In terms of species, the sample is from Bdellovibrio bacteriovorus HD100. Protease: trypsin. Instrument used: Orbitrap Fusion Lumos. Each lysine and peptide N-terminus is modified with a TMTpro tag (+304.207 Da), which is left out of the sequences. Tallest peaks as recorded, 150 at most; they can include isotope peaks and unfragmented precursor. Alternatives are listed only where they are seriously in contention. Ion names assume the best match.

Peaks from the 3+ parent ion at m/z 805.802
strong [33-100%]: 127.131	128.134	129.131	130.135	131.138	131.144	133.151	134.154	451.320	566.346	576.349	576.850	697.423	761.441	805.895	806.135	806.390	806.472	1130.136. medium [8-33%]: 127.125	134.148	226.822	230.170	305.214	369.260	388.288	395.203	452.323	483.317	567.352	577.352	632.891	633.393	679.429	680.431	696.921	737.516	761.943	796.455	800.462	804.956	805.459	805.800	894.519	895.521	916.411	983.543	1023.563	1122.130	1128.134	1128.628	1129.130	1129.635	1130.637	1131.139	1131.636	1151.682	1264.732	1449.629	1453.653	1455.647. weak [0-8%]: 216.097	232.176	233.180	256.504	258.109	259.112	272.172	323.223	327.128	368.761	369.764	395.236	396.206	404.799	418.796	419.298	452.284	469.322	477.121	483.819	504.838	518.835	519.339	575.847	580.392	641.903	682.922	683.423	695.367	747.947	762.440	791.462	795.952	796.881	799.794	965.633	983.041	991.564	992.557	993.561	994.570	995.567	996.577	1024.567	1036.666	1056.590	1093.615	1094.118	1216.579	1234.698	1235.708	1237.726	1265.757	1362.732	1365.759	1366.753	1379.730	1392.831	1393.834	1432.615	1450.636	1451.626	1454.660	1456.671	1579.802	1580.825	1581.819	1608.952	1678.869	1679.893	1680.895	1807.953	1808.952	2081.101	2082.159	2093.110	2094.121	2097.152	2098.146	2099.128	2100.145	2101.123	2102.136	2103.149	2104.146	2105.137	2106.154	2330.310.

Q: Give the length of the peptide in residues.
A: Its length is 13 residues.

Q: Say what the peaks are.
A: y1 +K at 451.32 | y2 +D at 566.35 | y3 +L at 679.43 | y5 +SQ at 894.52 | y6 +E at 1023.56 | y9 +DIQ at 1379.73 | y11 +EA at 1579.80 | y12 +V at 1678.87 | b1 +K at 737.52 | b1(2+) at 369.26 | b2(2+) +V at 418.80 | b3 +E at 965.63 | b3(2+) at 483.32 | b4 +A at 1036.67 | b4(2+) at 518.84 | b5 +D at 1151.68 | b5(2+) at 576.35 | b6(2+) +I at 632.89 | b7 +Q at 1392.83 | b7(2+) at 696.92 | b8(2+) +E at 761.44 | b12(2+) at 983.04 | b9-H2O(2+) at 795.95 | p-H2O(3+) at 799.79 | p(3+) at 805.80 | internal-SQ at 216.10 | internal-QE at 258.11 | tag ion at 305.21 | tag reporter at 127.13 | tag reporter at 127.13 | tag reporter at 128.13 | tag reporter at 129.13 | tag reporter at 130.14 | tag reporter at 131.14 | tag reporter at 131.14 | tag reporter at 133.15 | tag reporter at 134.15 | tag reporter at 134.15 | b1(2+) 13C at 369.76 | b2(2+) 13C at 419.30 | y1 13C at 452.32 | b3(2+) 13C at 483.82 | b4(2+) 13C at 519.34 | y2 13C at 567.35 | b5(2+) 13C at 576.85 | b5(2+) 13C2 at 577.35 | b6(2+) 13C at 633.39 | y3 13C at 680.43 | b7(2+) 13C at 697.42 | b8(2+) 13C at 761.94 | b8(2+) 13C2 at 762.44 | b9-H2O(2+) 13C at 796.46 | p(3+) 13C at 806.14 | p(3+) 13C2 at 806.47 | y5 13C at 895.52 | b12(2+) 13C at 983.54 | y6 13C at 1024.57 | b7 13C at 1393.83

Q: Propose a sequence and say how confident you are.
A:
- KVEADIQESQLDK, probability 0.99

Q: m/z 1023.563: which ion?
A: At m/z 1023.563: y6, corresponding to the last 6 residues (ESQLDK), charge 1+.

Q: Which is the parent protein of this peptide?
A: DUF2799 domain-containing protein (Bd3567, Q6MHH7), residues 58 to 70.

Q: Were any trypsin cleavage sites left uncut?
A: Missed cleavage count: 1; located after K1.